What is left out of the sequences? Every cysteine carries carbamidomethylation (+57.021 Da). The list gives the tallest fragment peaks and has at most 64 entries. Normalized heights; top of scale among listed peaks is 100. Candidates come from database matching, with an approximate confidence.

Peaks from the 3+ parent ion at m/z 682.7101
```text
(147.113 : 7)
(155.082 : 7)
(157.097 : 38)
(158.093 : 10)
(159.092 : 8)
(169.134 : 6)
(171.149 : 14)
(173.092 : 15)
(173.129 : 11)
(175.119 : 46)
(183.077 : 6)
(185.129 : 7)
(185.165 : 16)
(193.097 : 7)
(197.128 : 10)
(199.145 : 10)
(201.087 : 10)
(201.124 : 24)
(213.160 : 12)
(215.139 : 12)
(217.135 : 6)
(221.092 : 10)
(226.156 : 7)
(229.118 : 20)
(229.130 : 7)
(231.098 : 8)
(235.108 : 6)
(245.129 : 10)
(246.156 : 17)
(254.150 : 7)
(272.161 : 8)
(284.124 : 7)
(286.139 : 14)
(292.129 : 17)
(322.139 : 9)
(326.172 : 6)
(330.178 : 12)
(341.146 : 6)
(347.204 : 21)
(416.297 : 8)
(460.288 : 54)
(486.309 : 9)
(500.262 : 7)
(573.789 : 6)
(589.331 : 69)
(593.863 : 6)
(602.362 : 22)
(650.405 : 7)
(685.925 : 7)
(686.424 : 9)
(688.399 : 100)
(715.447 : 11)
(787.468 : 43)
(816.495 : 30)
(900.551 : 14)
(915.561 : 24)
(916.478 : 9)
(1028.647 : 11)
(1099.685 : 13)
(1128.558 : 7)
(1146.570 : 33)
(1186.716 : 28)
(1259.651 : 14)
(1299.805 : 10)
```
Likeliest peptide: KPFLSLDDTELVVEITAR
Chance of being right: 99%
Lower-ranked matches: none in contention
Chemical formula: C92H152N22O30; Calculated mass: 2045.1045 Da; Intensity explained: 65%; Bond coverage: 12 of 17; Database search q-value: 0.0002; Neutral mass: 2045.108 Da
Assignments:
TA-H2O internal: 155.082
y1-NH3+: 158.093
VV-CO internal: 171.149
TA internal: 173.092
LS-CO internal: 173.129
y1+: 175.119
LV-CO internal: 185.165
IT-H2O internal: 197.128
VV internal: 199.145
LS internal: 201.124
LV internal: 213.160
IT internal: 215.139
PF-CO internal: 217.135
b2+: 226.156
LD internal: 229.118
y2-NH3+: 229.130
TE internal: 231.098
PF internal: 245.129
y2+: 246.156
y3-NH3+: 330.178
y3+: 347.204
y4+: 460.288
b4+: 486.309
b9-H2O++: 500.262
b10++: 573.789
y5+: 589.331
b6+: 686.424
y6+: 688.399
y7+: 787.468
y8+: 900.551
b8+: 916.478
b10-H2O+: 1128.558
b10+: 1146.570
b11+: 1259.651

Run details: The study examines how the fish pathogen Vibrio anguillarum adapts its proteome to conditions mimicking vibriosis: growth phase, oxidative stress, iron limitation and exposure to salmon serum (complement). Cell pellets and secretomes were profiled by label-free proteomics. Conditions of this sample: organism: Vibrio anguillarum. Proteins were digested with trypsin. Mass spectrometer: Q Exactive. Fragmentation method: HCD.